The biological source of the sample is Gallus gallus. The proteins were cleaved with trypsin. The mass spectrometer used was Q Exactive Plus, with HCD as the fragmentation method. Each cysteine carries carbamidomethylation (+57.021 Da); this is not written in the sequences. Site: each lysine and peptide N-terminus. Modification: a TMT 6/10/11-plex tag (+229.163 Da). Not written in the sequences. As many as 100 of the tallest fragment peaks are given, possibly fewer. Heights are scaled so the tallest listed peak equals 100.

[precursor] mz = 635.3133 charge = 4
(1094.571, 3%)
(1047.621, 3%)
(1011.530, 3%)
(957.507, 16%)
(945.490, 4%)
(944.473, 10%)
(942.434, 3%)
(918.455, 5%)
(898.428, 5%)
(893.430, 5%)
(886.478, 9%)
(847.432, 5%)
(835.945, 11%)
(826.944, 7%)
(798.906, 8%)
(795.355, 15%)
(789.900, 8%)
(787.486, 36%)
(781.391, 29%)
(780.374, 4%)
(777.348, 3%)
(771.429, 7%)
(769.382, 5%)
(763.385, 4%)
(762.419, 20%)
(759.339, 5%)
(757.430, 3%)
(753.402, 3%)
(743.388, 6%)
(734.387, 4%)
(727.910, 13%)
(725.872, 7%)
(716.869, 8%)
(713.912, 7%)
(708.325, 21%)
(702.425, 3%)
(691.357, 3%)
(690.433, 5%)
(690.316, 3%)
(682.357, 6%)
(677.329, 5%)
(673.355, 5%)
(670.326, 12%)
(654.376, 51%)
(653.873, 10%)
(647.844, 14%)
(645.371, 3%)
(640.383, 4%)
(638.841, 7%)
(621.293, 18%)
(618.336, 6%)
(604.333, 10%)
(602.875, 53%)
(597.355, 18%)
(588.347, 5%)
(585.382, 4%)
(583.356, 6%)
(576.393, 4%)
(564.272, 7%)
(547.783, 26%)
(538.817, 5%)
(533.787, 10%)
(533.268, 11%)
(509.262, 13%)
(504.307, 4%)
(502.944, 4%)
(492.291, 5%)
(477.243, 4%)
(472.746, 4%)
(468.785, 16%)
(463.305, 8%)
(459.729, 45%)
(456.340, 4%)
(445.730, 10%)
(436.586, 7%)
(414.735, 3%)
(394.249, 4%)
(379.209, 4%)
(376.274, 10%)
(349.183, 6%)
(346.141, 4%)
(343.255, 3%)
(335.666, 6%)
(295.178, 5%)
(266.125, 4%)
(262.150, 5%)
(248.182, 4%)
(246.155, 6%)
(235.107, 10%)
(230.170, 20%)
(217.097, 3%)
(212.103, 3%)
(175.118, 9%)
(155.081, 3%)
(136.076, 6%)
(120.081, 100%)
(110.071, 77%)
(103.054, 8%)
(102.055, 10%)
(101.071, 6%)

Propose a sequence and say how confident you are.
  LLEGEDAHLSSSQFSSGSQSSR (99%)

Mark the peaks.
175.118: y1 +R | 262.150: y2 +S | 349.183: y3 +S | 477.243: y4 +Q | 564.272: y5 +S | 621.293: y6 +G | 708.325: y7 +S | 795.355: y8 +S | 942.434: y9 +F | 343.255: b1 +L | 456.340: b2 +L | 585.382: b3 +E | 886.478: b6 +GED | 957.507: b7 +A | 1094.571: b8 +H | 547.783: b8^2+ | 604.333: b9^2+ +L | 647.844: b10^2+ +S | 691.357: b11^2+ +S | 798.906: b13^2+ +SQ | 690.316: y7-18 | 777.348: y8-18 | 638.841: b10-18^2+ | 682.357: b11-18^2+ | 725.872: b12-18^2+ | 789.900: b13-18^2+ | 101.071: Q immonium | 102.055: E immonium | 110.071: H immonium | 120.081: F immonium | 230.170: cleaved tag

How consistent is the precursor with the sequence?
The expected m/z is 635.3122, making the error +1.7 ppm.

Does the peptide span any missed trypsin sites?
No missed cleavages.

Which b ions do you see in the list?
b1, b2, b3, b6, b7, b8, b9, b10, b11 and b13.